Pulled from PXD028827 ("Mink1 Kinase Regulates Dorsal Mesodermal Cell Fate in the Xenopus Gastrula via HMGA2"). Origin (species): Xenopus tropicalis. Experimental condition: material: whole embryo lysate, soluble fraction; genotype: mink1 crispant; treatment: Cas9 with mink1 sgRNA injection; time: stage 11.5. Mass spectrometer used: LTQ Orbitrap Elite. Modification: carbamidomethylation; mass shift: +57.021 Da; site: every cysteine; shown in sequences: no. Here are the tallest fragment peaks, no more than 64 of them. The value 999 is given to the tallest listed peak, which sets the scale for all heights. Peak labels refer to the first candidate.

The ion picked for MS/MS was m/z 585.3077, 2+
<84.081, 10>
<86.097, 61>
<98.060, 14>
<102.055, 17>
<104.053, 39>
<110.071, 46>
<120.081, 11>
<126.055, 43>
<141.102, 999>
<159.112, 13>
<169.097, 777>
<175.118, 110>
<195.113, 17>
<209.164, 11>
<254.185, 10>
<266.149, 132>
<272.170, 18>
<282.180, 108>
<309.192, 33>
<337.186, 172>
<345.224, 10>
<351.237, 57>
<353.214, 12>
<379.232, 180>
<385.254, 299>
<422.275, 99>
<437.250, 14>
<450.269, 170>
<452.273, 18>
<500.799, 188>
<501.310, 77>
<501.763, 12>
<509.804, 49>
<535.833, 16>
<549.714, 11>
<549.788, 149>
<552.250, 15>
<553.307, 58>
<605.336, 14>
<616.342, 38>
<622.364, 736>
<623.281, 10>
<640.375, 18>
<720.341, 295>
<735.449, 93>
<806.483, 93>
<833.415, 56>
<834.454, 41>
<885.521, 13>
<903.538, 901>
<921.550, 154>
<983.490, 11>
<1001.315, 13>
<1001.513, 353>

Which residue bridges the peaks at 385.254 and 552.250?
The difference is 166.996, which corresponds to serine (S) with phosphorylation, residue mass 166.998.

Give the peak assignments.
86.097 [L/I immonium], 141.102 [a2], 169.097 [b2], 175.118 [y1], 195.113 [int PP], 266.149 [b3], 282.180 [int PAL], 309.192 [a4], 337.186 [b4], 353.214 [int ALPA], 379.232 [int PPAL], 385.254 [y3], 422.275 [a5], 450.269 [b5], 452.273 [y9-H3PO4 2+], 500.799 [y10-H3PO4 2+], 501.310 [y10-H3PO4 2+ isotope], 549.788 [y10 2+], 552.250 [y4], 622.364 [y6-H3PO4], 720.341 [y6], 735.449 [y7-H3PO4], 806.483 [y8-H3PO4], 903.538 [y9-H3PO4], 1001.513 [y9]

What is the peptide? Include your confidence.
APPALPAS(ph)PLR (prob. 0.99)

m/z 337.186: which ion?
The signal at m/z 337.186 corresponds to b4, namely the first 4 residues (APPA), charge 1+.

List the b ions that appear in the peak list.
b2, b3, b4 and b5.